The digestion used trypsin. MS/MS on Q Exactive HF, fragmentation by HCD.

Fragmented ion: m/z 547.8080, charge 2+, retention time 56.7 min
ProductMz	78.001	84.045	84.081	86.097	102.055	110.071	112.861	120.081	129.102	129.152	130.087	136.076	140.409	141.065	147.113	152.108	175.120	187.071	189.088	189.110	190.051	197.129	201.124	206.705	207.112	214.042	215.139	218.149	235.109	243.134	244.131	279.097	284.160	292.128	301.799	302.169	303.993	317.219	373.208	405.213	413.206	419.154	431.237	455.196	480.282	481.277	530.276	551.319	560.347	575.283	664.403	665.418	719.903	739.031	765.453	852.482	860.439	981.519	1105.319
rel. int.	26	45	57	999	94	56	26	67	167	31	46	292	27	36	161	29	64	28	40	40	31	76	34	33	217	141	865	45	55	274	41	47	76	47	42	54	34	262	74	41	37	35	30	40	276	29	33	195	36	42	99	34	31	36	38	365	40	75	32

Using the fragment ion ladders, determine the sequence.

The precursor, m/z 547.8080 with charge state 2+, has neutral mass 1093.601 Da.

y series, read from the C-terminus, beginning at water plus a proton (19.018):
y1 147.113: +128.095 = K
y3 317.219: +170.106 = maybe A + V, or G + L/I; order not shown
y4 480.282: +163.063 = Y
y5 551.319: +71.037 = A
y6 664.403: +113.084 = L/I
y7 765.453: +101.050 = T
y8 852.482: +87.029 = S
y9 981.519: +129.037 = E
The gap from the last y ion to the whole peptide (MH+) is 113.09, which corresponds to L/I

These singly charged ions give only part of the sequence: LESTLAY[170.106 Da]K. L is written for L/I.

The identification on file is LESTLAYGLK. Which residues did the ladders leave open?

- GL: calculated 170.106, observed 170.106
The whole peptide comes to 1093.602 Da, against 1093.601 measured.

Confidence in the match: high
Ion assignments: 84.045 [imm E-18] | 84.081 [imm K-17] | 86.097 [imm L/I] | 102.055 [imm E] | 129.102 [y1-18] | 130.087 [y1-17] | 136.076 [imm Y] | 147.113 [y1] | 189.088 [ST internal] | 207.112 [AY-28 internal] | 215.139 [a2] | 235.109 [AY internal] | 243.134 [b2] | 292.128 [AYG internal] | 302.169 [a3] | 317.219 [y3] | 373.208 [STLA internal] | 405.213 [LAYG internal] | 413.206 [b4-18] | 480.282 [y4] | 551.319 [y5] | 664.403 [y6] | 765.453 [y7] | 852.482 [y8] | 981.519 [y9]